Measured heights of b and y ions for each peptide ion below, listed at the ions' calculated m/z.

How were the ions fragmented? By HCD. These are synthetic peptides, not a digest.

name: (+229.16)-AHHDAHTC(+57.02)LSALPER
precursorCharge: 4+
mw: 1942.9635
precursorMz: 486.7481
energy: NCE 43
mzs: [175.119,201.111,219.637,288.166,300.154,301.207,304.162,333.837,345.680,381.198,387.180,401.214,438.266,449.728,500.252,514.298,575.325,580.267,585.336,636.809,672.367,690.352,761.389,785.452,898.448,945.482]
intensities: [800,100,40,90,140,460,150,70,610,290,30,1000,670,340,130,200,110,110,240,20,350,600,350,80,20,20]
ann: ["y1","y3(2+)","b2(2+)","b3(2+)","b6(3+)","b1","y2","b7(3+)","b4(2+)","b5(2+)","b8(3+)","y3","b2","b6(2+)","b7(2+)","y4","b3","b8(2+)","y5","b9(2+)","y6","b4","b5","y7","b6","y8"]

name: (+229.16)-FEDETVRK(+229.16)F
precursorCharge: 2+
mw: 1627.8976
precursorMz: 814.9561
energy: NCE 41
mzs: [377.239,440.284,504.806,506.281,523.344,562.319,621.308,679.445,750.351,778.514,851.398,879.561,950.467,1008.604,1123.631,1252.673]
intensities: [340,80,200,340,400,80,1000,60,340,80,370,240,250,740,350,290]
ann: ["b1","y5(2+)","y6(2+)","b2","y2","y7(2+)","b3","y3","b4","y4","b5","y5","b6","y6","y7","y8"]

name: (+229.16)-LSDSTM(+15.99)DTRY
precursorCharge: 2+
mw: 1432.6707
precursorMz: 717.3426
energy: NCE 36
mzs: [182.081,338.182,343.254,430.286,439.230,545.313,554.257,632.345,733.393,889.372,995.455]
intensities: [20,50,140,60,1000,410,30,80,140,30,60]
ann: ["y1","y2","b1","b2","y3","b3","y4","b4","b5","y7","b7"]

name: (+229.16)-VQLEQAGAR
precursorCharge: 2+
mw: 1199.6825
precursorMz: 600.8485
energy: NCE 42
mzs: [175.119,246.156,303.178,329.239,374.215,457.297,502.273,570.381,631.316,699.424,744.400,827.482,872.458,898.520,955.541]
intensities: [1000,60,180,570,180,870,470,540,180,750,250,370,470,140,170]
ann: ["y1","y2","y3","b1","y4","b2","y5","b3","y6","b4","y7","b5","y8","b6","b7"]

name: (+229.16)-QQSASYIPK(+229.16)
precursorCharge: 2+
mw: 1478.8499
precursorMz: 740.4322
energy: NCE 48
mzs: [358.229,376.276,473.328,486.287,573.319,586.413,644.357,731.389,894.452]
intensities: [840,360,1000,380,330,30,330,410,60]
ann: ["b1","y1","y2","b2","b3","y3","b4","b5","b6"]

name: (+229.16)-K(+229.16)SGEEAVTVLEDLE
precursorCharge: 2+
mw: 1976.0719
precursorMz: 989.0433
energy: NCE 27
mzs: [148.060,261.145,376.171,505.214,580.340,587.428,618.298,630.864,680.398,717.367,736.940,801.461,818.414,858.975,860.524,915.517,1060.604,1159.672,1260.720,1359.788,1472.872]
intensities: [10,20,10,20,110,20,50,190,320,10,290,330,20,1000,10,320,20,60,30,40,10]
ann: ["y1","y2","y3","y4","b7(2+)","b1","y5","b8(2+)","b9(2+)","y6","b10(2+)","b11(2+)","y7","b12(2+)","b4","b13(2+)","b6","b7","b8","b9","b10"]

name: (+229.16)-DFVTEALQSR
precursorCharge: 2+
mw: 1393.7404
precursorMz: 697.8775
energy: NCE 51
mzs: [175.119,262.151,345.197,390.210,492.266,503.294,574.331,591.334,692.382,703.373,804.421,821.424,892.461]
intensities: [360,100,1000,50,680,30,80,380,220,20,40,200,30]
ann: ["y1","y2","b1","y3","b2","y4","y5","b3","b4","y6","y7","b5","b6"]